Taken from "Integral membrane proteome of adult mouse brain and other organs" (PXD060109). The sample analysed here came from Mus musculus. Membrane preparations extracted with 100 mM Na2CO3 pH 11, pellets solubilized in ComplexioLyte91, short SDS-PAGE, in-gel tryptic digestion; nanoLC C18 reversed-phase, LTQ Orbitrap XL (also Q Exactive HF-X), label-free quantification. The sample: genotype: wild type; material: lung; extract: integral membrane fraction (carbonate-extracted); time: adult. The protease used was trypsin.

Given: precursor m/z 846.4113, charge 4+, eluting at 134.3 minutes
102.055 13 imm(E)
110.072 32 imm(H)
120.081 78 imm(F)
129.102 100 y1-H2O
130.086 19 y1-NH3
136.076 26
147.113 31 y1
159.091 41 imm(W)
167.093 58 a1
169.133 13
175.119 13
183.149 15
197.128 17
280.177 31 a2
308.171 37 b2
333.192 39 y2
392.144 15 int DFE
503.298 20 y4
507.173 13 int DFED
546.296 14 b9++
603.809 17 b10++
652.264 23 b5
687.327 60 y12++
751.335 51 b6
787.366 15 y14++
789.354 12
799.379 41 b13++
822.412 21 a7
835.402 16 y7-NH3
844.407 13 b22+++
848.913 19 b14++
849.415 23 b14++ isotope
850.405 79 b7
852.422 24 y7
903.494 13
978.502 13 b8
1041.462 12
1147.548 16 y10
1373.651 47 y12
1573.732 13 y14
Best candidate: H(+57.02)LNDDVVKIDFEDVIAEPEGTHSFDGIWK
Confidence in the match: 70%
Neutral mass: 3381.616 Da